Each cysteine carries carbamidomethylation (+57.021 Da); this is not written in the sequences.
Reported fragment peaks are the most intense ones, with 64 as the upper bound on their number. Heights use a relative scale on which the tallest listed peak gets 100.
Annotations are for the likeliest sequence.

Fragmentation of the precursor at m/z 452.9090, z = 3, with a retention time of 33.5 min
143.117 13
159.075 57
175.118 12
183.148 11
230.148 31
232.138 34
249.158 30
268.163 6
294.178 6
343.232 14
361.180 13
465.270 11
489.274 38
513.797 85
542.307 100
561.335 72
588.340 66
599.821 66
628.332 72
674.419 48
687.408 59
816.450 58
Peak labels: y1 175.118 | y2 232.138 | y3 361.180 | y4 489.274 | y5 588.340 | y6 687.408 | y7 816.450 | y8++ 465.270 | y9++ 513.797 | y10++ 542.307 | y11++ 599.821 | y12++ 628.332 | b2 159.075 | int GPL 268.163
Likeliest peptide: TGDGPLEVVKEGR
P(correct): 0.99
Modifications: none
Formula: C57H97N17O21
Calculated monoisotopic mass: 1355.7045 Da
Precursor error: +0.5 ppm
Explained intensity: 75%
Residues the ladder does not order: none

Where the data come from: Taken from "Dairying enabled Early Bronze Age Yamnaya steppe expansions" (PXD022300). The sample: organism: Homo sapiens; material: dental calculus (ancient). The peptides come from proteins digested with trypsin. Spectra from Q Exactive HF.